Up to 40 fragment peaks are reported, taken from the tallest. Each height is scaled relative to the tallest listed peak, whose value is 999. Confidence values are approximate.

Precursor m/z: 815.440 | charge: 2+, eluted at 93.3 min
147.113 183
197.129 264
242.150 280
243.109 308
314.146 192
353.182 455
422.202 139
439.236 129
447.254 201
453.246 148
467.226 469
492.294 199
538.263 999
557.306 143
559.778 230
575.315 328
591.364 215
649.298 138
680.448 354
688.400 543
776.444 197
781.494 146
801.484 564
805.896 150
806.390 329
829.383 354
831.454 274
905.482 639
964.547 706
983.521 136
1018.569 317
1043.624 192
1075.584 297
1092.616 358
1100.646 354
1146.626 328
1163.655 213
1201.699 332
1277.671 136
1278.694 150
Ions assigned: y(1) = 147.11, a(2) = 197.13, IQ internal = 242.15, QN internal = 243.11, QNA internal = 314.15, b(3) = 353.18, y(4) = 447.25, b(4) = 467.23, b(5) = 538.26, y(5)-H2O = 557.31, y(5) = 575.32, b(6)-NH3 = 649.30, y(6) = 688.40, y(7) = 801.48, b(7) = 829.38, y(8) = 964.55, y(9)-NH3 = 1075.58, y(9) = 1092.62, y(10)-NH3 = 1146.63
Candidate sequences: {"(-17.03)-QIQNAQYLLQNSVK": "90%"}
Mods: cyclisation to pyroglutamate on the N-terminus | Elemental formula: C72H116N20O23 | Calculated mass: 1628.8522 Da | Backbone bonds with an ion: 9 of 13 | Protein: Heterogeneous nuclear ribonucleoprotein K (HNRNPK, P61978) | Residues: 443-456 | Measured neutral mass: 1628.865 Da | Residues whose order the peaks leave open: Q1-Q3, N11-V13

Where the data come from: Source species: Homo sapiens. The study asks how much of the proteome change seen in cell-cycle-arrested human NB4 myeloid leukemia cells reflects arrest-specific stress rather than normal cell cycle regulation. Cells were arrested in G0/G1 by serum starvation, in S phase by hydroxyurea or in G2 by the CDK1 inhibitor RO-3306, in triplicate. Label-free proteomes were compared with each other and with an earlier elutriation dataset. Sample details: strain: NB4; material: cells; medium: RPMI-1640; method: label-free nanoLC-MS/MS, Q Exactive, Top10 HCD. Ion dissociation was performed by HCD.